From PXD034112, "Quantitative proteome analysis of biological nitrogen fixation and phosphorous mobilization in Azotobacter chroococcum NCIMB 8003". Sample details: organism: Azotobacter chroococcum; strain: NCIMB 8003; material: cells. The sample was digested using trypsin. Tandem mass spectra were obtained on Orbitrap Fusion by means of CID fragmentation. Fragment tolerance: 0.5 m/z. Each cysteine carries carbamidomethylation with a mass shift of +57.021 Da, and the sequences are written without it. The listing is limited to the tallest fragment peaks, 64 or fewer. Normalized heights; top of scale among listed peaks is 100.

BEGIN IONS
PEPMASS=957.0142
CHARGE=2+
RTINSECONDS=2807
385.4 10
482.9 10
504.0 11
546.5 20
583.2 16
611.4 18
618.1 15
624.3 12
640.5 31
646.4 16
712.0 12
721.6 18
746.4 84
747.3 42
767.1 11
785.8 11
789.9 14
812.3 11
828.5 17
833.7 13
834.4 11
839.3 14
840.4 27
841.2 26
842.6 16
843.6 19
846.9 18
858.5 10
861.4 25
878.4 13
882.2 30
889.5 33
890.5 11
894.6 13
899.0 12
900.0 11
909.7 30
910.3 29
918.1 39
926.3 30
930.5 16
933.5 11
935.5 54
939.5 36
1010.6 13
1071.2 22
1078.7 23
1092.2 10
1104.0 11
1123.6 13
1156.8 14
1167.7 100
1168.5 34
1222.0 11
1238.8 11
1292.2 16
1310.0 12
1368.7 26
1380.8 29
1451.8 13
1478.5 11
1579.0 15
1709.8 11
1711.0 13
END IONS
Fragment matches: y6 at 546.5; b5 at 583.2; b6 at 640.5; y8 at 746.4; y8 iso1 at 747.3; b8 at 840.4; y9 at 861.4; b9-H2O at 935.5; b11 at 1167.7; b11 iso1 at 1168.5; b12 at 1238.8; b16-H2O at 1579.0; b17 at 1709.8; b17 iso1 at 1711.0
Hits:
* TPVREGAEIVDAEGATIGK (90%)
Calculated mass: 1911.9902 Da; Share of listed intensity explained: 36%; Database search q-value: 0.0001; Residues whose order the peaks leave open: T1-E5, A7-E8, I9-V10, G14-I17, G18-K19